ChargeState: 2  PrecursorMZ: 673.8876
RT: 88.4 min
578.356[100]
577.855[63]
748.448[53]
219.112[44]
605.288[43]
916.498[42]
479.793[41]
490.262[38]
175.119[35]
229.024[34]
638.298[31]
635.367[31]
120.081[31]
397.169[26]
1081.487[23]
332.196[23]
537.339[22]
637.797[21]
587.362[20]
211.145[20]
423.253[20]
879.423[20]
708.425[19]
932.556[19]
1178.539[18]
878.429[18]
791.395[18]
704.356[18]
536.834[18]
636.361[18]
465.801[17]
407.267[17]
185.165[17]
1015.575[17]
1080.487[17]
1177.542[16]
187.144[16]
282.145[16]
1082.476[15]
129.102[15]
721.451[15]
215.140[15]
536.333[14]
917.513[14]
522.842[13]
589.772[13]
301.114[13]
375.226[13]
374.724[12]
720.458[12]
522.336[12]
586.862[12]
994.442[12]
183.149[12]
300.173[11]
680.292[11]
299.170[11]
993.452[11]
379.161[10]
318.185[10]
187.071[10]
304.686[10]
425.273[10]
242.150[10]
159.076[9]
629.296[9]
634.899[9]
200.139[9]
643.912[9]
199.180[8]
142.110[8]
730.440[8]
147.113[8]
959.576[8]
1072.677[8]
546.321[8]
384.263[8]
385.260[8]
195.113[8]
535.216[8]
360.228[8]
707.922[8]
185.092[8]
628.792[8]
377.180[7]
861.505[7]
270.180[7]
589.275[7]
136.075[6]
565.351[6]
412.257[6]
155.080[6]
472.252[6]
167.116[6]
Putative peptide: FALVGEALSVAAAK
Confidence: 0.90
PTMs: none
Molecular formula: C62H103N15O18
Theoretical neutral mass: 1345.7606 Da
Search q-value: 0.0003
Source protein: Netrin receptor UNC5A (UNC5A, Q6ZN44)
Protein positions: 578-591
Precursor neutral mass: 1345.761 Da
Stretches of unproven order: F1-A2, G5-E6, A7-L8, S9-V10
Assigned peaks:
120.08 imm(F)
129.10 y1-H2O
147.11 y1
200.14 y2-H2O
219.11 b2
332.20 b3
360.23 y4
546.32 y6
730.44 y8
916.50 y10
1015.58 y11
Further peaks fit a co-eluting peptide: LRVEHLPLLTIEPPSDSSVDLSDR (4+), giving y1 175.12, y3 377.18, y4 490.26, y5 605.29, y6 704.36, b6 748.45, y9 993.45

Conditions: The origin of the sample is Homo sapiens. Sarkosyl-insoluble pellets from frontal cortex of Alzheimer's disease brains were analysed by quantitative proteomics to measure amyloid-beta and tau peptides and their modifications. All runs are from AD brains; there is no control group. Sample conditions: material: frontal cortex; clinical group: Alzheimer's disease. Digestion enzyme: trypsin. MS2 spectra: HCD, acquired on Orbitrap Eclipse.